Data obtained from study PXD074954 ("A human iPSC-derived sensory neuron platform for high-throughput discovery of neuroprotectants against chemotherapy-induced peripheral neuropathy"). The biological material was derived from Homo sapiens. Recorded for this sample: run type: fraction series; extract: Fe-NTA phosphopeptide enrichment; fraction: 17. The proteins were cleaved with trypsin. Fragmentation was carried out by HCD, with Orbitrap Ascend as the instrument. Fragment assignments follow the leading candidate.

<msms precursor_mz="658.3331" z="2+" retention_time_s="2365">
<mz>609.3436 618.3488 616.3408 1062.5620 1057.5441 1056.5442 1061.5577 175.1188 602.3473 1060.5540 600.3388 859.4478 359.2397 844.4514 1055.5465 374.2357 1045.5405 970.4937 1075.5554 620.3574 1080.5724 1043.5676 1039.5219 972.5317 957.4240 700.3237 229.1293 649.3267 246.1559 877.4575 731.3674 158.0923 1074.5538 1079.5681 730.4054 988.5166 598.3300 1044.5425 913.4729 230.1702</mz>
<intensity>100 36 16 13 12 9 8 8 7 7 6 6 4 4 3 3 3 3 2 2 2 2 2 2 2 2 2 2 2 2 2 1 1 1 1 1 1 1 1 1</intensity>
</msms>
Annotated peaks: y1 +R 175.1188, y2 +A 246.1559, y3 +I 359.2397, y5 +QE 616.3408, y6 +D 731.3674, y7 +L 844.4514, b3 +(+304.21)-S(+79.97)LD 700.3237, b5 +QE 957.4240, y1-NH3 158.0923, y2-NH3 229.1293, y5-H2O 598.3300, b3-H3PO4 602.3473, b4-H3PO4 730.4054, b5-H3PO4 859.4478, b6-H3PO4 972.5317, b7-H3PO4 1043.5676, p-H3PO4++ 609.3436, p-H2O++ 649.3267
Ranked matches:
- (+304.21)-S(+79.97)LDQEIAR (prob. 99%)
Monoisotopic mass: 1314.6505 Da
Precursor mass error: +0.8 ppm
Intensity explained: 58%
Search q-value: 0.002
From protein: Nestin (NES, P48681)
Precursor neutral mass: 1314.652 Da
Stretches of unproven order: Q4-E5